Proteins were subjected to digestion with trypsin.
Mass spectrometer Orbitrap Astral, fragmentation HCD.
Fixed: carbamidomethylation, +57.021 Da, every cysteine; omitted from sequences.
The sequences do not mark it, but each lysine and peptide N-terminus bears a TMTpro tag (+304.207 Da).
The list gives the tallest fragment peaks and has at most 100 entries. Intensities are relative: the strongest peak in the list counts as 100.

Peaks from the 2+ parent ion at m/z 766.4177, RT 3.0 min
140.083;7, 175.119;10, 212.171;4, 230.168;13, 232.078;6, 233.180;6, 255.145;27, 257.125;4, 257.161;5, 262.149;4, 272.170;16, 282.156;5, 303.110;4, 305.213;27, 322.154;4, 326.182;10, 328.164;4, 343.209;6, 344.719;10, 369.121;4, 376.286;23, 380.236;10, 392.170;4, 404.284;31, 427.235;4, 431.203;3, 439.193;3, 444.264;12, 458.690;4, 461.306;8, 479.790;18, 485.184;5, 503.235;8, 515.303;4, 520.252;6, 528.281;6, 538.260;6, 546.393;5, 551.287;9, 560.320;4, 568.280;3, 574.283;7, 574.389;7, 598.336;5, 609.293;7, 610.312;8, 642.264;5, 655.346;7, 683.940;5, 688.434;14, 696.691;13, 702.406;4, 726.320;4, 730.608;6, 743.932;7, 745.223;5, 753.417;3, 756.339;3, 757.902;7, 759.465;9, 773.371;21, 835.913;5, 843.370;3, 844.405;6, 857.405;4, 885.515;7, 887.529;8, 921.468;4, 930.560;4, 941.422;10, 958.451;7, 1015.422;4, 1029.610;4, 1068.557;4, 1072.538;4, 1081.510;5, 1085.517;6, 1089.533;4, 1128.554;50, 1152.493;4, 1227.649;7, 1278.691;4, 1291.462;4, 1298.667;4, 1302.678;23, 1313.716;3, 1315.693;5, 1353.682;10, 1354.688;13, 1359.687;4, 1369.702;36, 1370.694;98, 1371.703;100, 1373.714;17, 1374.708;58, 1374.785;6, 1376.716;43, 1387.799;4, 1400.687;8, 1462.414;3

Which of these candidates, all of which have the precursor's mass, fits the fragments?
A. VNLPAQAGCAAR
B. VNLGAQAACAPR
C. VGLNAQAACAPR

VGLNAQAACAPR, listed as C.

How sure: confident, 99%
Peaks accounted for:
y11: 1128.554
b1: 404.284
cleaved tag: 305.213
y2-NH3: 255.145
a1: 376.286
y7: 773.371
y2: 272.170
b4: 688.434
y1: 175.119
y3-NH3: 326.182
y9-NH3: 941.422
b5: 759.465
b6: 887.529
b2: 461.306
y4: 503.235
y5: 574.283
b3: 574.389
p-NH3 2+: 757.902
y9: 958.451
y8: 844.405
y3: 343.209
a3: 546.393
int(AAC): 303.110
b8: 1029.610
y7-NH3: 756.339